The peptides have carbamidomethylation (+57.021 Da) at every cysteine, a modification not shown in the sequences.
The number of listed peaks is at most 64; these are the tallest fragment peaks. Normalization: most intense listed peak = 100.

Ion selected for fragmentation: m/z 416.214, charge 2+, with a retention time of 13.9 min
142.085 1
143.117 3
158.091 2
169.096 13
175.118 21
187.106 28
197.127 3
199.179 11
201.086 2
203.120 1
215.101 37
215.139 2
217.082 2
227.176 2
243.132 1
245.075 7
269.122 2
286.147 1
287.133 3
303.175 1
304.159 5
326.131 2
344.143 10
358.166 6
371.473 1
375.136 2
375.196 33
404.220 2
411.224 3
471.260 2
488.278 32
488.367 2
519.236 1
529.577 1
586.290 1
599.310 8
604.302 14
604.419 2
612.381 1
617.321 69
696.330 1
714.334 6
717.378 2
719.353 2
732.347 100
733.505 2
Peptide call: VDELAER, very strong
Mods: none
Chemical formula: C34H58N10O14
Calculated monoisotopic mass: 830.4134 Da
Intensity explained: 83%
Bond coverage: 6 of 6
Measured neutral mass: 830.413 Da
Order not fixed by the main ion series: none
Assigned peaks:
ion	m/z
y1+	175.118
y2+	304.159
y3+	375.196
y4+	488.278
y5+	617.321
y6+	732.347
b2+	215.101
b3+	344.143
y1-NH3+	158.091
y2-H2O+	286.147
y2-NH3+	287.133
y3-NH3+	358.166
y5-H2O+	599.310
y6-H2O+	714.334
b3-H2O+	326.131
a2+	187.106
int AE	201.086
int EL-CO	215.139
int DE-CO	217.082
int EL	243.132
int DE	245.075

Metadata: Digest: trypsin. Which instrument and fragmentation? Orbitrap Exploris 480 and HCD.